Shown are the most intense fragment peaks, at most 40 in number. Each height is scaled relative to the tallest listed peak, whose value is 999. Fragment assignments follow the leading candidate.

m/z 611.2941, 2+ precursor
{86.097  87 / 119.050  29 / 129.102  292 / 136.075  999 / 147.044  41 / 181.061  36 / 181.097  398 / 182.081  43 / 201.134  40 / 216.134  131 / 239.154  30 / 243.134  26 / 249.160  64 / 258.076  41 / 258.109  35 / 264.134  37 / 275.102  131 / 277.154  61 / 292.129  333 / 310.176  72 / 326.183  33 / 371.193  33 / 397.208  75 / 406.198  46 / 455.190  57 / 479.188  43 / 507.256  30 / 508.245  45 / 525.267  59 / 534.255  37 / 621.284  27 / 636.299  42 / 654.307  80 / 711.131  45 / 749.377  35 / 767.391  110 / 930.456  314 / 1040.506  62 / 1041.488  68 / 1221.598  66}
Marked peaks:
182.081 → y1+
310.176 → y2+
397.208 → y3+
525.267 → y4+
654.307 → y5+
767.391 → y6+
930.456 → y7+
292.129 → b2+
455.190 → b3+
1040.506 → b8+
507.256 → y4-H2O+
508.245 → y4-NH3+
636.299 → y5-H2O+
749.377 → y6-H2O+
1041.488 → y8-NH3+
275.102 → b2-NH3+
264.134 → a2+
216.134 → int. SK
243.134 → int. LE
249.160 → int. YL-CO
258.109 → int. EQ
277.154 → int. YL
371.193 → int. LEQ
406.198 → int. YLE
534.255 → int. QYLE
86.097 → immonium L/I
136.075 → immonium Y
Match: YQYLEQSKY
Certainty: confident
Lower-ranked matches: none in contention
Modified residues: none; Molecular formula: C57H80N12O18; Theoretical neutral mass: 1220.5714 Da; Precursor mass error: +1.9 ppm; Matched intensity: 74%; Bonds covered: 7 of 8; From protein: DCN1-like protein 5 (DCUN1D5, Q9BTE7); Location: 181-189; Measured neutral mass: 1220.574 Da

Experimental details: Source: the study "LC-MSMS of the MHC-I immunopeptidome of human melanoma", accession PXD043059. organism=Homo sapiens. Recorded for this sample: extract: MHC class I immunoprecipitated peptides. No protease digestion was performed before the peptides were measured. Analysis was carried out on orbitrap.